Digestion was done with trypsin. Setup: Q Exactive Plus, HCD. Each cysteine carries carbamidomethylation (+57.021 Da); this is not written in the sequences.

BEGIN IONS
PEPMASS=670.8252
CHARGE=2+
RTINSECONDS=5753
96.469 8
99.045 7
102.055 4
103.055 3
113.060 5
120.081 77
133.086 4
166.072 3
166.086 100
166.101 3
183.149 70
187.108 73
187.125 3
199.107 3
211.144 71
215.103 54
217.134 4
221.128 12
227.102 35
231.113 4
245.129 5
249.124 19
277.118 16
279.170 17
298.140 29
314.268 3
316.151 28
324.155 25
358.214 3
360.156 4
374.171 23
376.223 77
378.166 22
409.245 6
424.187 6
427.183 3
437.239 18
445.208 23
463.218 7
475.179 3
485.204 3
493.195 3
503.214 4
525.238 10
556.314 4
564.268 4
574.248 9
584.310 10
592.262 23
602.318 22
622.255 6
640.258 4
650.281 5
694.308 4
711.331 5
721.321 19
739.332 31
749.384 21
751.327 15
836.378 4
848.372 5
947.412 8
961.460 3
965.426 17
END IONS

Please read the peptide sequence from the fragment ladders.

Precursor m/z 670.8252 at 2+ works out to 1339.636 Da neutral mass.

y ladder, starting at 19.018 for water plus a proton, read from the C-terminus:
y1 166.086: +147.068 = F
y2 279.170: +113.084 = L/I
y3 376.223: +97.053 = P
y5 602.318: +226.095 = a gap consistent with E + P
y6 749.384: +147.066 = F
How far from the last y ion to MH+? 591.26 = an unread stretch

b series | from N-terminus | start H+ (1.007):
b2 215.103: +214.096 = a gap consistent with D + V
b3 316.151: +101.048 = T
b4 463.218: +147.067 = F
b5 592.262: +129.044 = E
b6 739.332: +147.070 = F
b7 836.378: +97.046 = P
b8 965.426: +129.048 = E
From the last b ion to the whole peptide (MH+ - H2O): 357.21 = an unread stretch

That gives (214.096 Da)TFEFPEPLF; these steps do not settle the rest. Each L may be isoleucine.

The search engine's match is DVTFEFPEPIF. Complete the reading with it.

214.096 = DV (calculated 214.095)
Whole peptide: calculated 1339.634 Da, measured 1339.636.

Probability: 0.99
Fragment annotation:
166.086 → y_1
279.170 → y_2
376.223 → y_3
602.318 → y_5
749.384 → y_6
215.103 → b_2
316.151 → b_3
463.218 → b_4
592.262 → b_5
739.332 → b_6
836.378 → b_7
965.426 → b_8
358.214 → y_3-H2O
584.310 → y_5-H2O
298.140 → b_3-H2O
445.208 → b_4-H2O
574.248 → b_5-H2O
721.321 → b_6-H2O
947.412 → b_8-H2O
187.108 → a_2
564.268 → a_5
711.331 → a_6
183.149 → int. PI-CO
199.107 → int. PE-CO
211.144 → int. PI
217.134 → int. FP-CO
221.128 → int. TF-CO
227.102 → int. PE
231.113 → int. TF-H2O
245.129 → int. FP
249.124 → int. TF
277.118 → int. FE
324.155 → int. PEP
360.156 → int. TFE-H2O
374.171 → int. EFP
378.166 → int. TFE
424.187 → int. FEF
437.239 → int. PEPI
503.214 → int. EFPE
525.238 → int. TFEF
102.055 → imm(E)
120.081 → imm(F)